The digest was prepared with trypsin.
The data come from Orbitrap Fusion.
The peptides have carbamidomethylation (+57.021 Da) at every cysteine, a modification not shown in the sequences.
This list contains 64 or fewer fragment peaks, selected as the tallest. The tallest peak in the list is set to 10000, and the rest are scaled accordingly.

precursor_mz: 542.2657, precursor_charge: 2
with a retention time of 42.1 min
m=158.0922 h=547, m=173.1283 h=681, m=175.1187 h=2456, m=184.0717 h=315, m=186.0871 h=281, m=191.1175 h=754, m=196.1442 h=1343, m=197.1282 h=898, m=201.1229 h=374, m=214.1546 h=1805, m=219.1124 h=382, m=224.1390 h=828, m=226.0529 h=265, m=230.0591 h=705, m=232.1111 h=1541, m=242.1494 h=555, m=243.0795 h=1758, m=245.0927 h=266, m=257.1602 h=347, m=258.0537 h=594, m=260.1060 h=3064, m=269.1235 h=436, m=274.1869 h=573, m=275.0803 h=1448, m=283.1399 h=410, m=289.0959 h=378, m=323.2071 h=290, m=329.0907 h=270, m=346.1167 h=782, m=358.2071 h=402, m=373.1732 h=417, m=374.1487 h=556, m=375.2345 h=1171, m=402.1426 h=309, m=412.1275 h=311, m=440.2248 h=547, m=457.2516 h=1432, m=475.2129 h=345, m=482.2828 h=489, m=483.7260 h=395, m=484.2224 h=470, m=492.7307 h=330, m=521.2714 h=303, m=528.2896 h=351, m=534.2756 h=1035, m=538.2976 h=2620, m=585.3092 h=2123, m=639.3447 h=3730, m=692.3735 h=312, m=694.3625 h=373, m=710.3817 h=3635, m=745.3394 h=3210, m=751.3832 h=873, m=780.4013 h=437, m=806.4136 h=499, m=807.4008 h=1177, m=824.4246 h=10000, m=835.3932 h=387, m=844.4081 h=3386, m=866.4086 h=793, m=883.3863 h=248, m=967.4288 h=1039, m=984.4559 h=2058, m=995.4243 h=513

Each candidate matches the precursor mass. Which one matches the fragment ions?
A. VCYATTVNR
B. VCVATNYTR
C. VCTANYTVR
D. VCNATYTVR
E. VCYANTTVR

Result: D, VCNATYTVR. The matched b and y ions number 5 for A, 5 for B, 8 for C, 11 for D and 7 for E.

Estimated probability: 0.99
Annotation:
824.4246 y7
639.3447 y5
710.3817 y6
260.1060 b2
538.2976 y4
175.1187 y1
984.4559 y8
232.1111 a2
275.0803 internal CN
807.4008 y7-NH3
375.2345 y3
967.4288 y8-NH3
346.1167 internal CNA
173.1283 internal TV-CO
274.1869 y2
374.1487 b3
158.0922 y1-NH3
806.4136 y7-H2O
484.2224 y8-NH3++
358.2071 y3-NH3
483.7260 y8-H2O++
201.1229 internal TV
257.1602 y2-NH3
492.7307 y8++
692.3735 y6-H2O
521.2714 y4-NH3
186.0871 internal NA